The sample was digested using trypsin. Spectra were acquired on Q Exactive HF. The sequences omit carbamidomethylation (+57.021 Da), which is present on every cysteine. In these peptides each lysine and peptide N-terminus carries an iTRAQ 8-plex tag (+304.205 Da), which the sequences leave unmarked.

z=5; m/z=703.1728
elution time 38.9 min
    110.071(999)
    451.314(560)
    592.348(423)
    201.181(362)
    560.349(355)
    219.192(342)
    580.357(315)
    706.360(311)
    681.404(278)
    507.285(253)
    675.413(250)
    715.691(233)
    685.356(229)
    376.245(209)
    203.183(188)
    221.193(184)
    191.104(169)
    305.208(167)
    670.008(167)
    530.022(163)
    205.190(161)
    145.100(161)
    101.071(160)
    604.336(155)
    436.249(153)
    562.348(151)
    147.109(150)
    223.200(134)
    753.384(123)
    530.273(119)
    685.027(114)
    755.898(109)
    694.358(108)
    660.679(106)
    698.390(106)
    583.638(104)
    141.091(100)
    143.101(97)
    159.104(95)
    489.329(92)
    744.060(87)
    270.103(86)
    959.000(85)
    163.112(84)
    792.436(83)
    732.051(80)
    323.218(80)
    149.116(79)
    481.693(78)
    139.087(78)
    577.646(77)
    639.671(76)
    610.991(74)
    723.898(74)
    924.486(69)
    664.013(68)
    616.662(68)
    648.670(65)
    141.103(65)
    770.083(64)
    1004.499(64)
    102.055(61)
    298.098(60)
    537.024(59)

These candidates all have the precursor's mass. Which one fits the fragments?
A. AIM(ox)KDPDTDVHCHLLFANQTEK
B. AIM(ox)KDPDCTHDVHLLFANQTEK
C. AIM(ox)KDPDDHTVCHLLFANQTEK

C
The counts of b and y ions that match are 14 for A, 12 for B and 16 for C.

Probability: 99%
Fragment matches: imm(Q) 101.07, imm(E) 102.06, imm(H) 110.07, b1+ 376.25, y1+ 451.31, b2+ 489.33, y2-H2O+ 562.35, y2+ 580.36, b10+++ 583.64, b5++ 592.35, b11+++ 616.66, b12+++ 670.01, y3+ 681.40, b7++ 698.39, y15+++ 706.36, b13+++ 715.69, b14+++ 753.38, b8++ 755.90, y4-NH3+ 792.44, b11++ 924.49, b12++ 1004.50